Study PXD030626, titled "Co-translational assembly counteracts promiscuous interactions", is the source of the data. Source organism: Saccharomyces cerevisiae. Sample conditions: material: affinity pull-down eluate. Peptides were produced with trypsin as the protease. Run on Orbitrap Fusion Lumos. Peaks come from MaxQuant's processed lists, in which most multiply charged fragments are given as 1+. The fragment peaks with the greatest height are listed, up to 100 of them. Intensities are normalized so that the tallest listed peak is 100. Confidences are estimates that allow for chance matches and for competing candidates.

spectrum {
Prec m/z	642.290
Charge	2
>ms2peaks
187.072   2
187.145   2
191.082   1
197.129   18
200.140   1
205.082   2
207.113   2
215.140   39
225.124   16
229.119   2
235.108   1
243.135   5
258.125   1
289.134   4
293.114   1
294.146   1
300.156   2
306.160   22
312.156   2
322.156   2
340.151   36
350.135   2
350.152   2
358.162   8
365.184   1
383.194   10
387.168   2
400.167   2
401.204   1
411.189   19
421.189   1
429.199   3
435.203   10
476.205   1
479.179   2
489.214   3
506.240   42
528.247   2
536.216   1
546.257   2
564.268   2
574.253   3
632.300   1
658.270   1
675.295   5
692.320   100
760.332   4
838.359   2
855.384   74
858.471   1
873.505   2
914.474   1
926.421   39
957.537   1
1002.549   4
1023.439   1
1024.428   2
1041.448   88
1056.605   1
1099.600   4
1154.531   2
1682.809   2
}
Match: ELDAYWAEMR, probability 99%
PTMs: none
Chemical formula: C57H82N14O18S
Calculated mass: 1282.5652 Da
Bond coverage: 8 of 9
Fragment matches: [(187.072, "int(DA)"), (207.113, "int(AY-CO)"), (215.140, "a2"), (225.124, "b2-H2O"), (229.119, "int(LD)"), (235.108, "int(AY)"), (243.135, "b2"), (258.125, "int(WA)"), (289.134, "y2-NH3"), (300.156, "int(LDA)"), (306.160, "y2"), (322.156, "int(YW-CO)"), (340.151, "b3-H2O"), (350.135, "int(DAY)"), (350.152, "int(YW)"), (358.162, "b3"), (387.168, "int(WAE)"), (401.204, "a4"), (411.189, "b4-H2O"), (421.189, "int(AYW)"), (429.199, "b4"), (435.203, "y3"), (489.214, "y4-NH3"), (506.240, "y4"), (536.216, "int(DAYW)"), (574.253, "b5-H2O"), (675.295, "y5-NH3"), (692.320, "y5"), (760.332, "b6-H2O"), (838.359, "y6-NH3"), (855.384, "y6"), (926.421, "y7"), (1023.439, "y8-H2O"), (1024.428, "y8-NH3"), (1041.448, "y8"), (1154.531, "y9")]